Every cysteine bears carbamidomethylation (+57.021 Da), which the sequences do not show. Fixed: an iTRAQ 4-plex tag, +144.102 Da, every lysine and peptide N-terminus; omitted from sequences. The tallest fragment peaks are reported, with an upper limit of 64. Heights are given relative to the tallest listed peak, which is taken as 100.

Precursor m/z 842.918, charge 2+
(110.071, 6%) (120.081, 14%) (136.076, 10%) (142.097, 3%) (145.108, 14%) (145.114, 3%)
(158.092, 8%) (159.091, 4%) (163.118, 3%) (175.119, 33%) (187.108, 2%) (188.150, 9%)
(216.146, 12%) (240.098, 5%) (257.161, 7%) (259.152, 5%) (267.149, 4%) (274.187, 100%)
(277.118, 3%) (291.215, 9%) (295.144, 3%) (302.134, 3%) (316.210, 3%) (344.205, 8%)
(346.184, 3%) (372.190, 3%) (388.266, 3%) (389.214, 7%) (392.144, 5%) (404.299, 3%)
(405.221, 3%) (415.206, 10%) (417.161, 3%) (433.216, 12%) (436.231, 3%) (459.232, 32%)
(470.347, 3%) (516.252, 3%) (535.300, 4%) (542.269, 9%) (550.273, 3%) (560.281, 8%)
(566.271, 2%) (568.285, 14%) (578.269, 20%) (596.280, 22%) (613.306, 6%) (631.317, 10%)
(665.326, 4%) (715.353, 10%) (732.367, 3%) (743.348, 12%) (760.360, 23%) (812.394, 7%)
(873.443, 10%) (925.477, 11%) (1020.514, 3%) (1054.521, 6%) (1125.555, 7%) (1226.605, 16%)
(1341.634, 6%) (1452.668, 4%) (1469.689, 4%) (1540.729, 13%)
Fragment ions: 175.119 = y1 +R, 274.187 = y2 +V, 389.214 = y3 +D, 665.326 = y5 +FE, 812.394 = y6 +F, 925.477 = y7 +L, 1054.521 = y8 +E, 1125.555 = y9 +A, 1226.605 = y10 +T, 1341.634 = y11 +D, 1469.689 = y12 +Q, 216.146 = b1 +A, 344.205 = b2 +Q, 459.232 = b3 +D, 560.281 = b4 +T, 631.317 = b5 +A, 760.360 = b6 +E, 873.443 = b7 +L, 1020.514 = b8 +F, 158.092 = y1-NH3, 257.161 = y2-NH3, 372.190 = y3-NH3, 1452.668 = y12-NH3, 542.269 = b4-H2O, 613.306 = b5-H2O, 188.150 = a1, 316.210 = a2, 732.367 = a6, 267.149 = FF-CO internal, 277.118 = FE internal, 295.144 = FF internal, 302.134 = TAE internal, 392.144 = FED internal, 417.161 = DTAE internal, 120.081 = immonium F, 145.108 = intact tag
Call: AQDTAELFFEDVR
Estimated probability: 99%
Elemental formula: C72[13C]3H113N18[15N]O25; Monoisotopic mass: 1683.8226 Da; Species: Mus musculus; Measured neutral mass: 1683.821 Da; Residues the ladder does not order: F9-E10

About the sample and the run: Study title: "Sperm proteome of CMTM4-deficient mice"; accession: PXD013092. In terms of species, the sample is from Mus musculus. Experimental condition: material: sperm; itraq mix: Cmtm4 knockout and wild type. The proteins had been digested by trypsin. MS used: Q Exactive.